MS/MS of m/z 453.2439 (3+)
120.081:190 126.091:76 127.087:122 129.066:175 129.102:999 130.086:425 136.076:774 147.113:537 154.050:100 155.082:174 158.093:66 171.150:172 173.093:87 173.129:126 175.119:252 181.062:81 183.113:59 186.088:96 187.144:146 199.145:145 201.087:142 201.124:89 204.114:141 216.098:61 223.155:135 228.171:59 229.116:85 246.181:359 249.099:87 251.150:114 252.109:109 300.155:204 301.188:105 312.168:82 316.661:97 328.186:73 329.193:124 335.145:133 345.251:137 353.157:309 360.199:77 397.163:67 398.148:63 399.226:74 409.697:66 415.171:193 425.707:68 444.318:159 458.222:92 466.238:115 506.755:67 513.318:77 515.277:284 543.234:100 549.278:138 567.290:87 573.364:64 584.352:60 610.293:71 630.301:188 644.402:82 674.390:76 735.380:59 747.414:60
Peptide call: SQHITM[Oxidation]AEVVVK (secure)
Mods: oxidation on M6
Calculated monoisotopic mass: 1356.7071 Da
Precursor mass error: +2.0 ppm
From protein: methylaspartate ammonia-lyase (TDE_2235, Q73KI3)
Protein positions: 145-156
Observed mass: 1356.710 Da
Annotated peaks: 129.102 is y1-H2O, 130.086 is y1-NH3, 147.113 is y1, 173.129 is y3^2, 216.098 is b2, 228.171 is y2-H2O, 246.181 is y2, 300.155 is internal AEV, 328.186 is internal EVV, 335.145 is b3-H2O, 345.251 is y3, 353.157 is b3, 399.226 is internal AEVV, 444.318 is y4, 466.238 is b4, 549.278 is b5-H2O, 567.290 is b5, 573.364 is y5, 644.402 is y6

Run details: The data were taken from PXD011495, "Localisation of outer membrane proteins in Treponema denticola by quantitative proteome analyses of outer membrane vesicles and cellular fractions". The sample derives from Treponema denticola ATCC 35405. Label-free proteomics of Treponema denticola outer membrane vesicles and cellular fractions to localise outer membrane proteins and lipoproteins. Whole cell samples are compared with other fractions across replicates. Experimental condition: strain: ATCC 35405. Protease: trypsin. Which instrument and fragmentation? Q Exactive and HCD.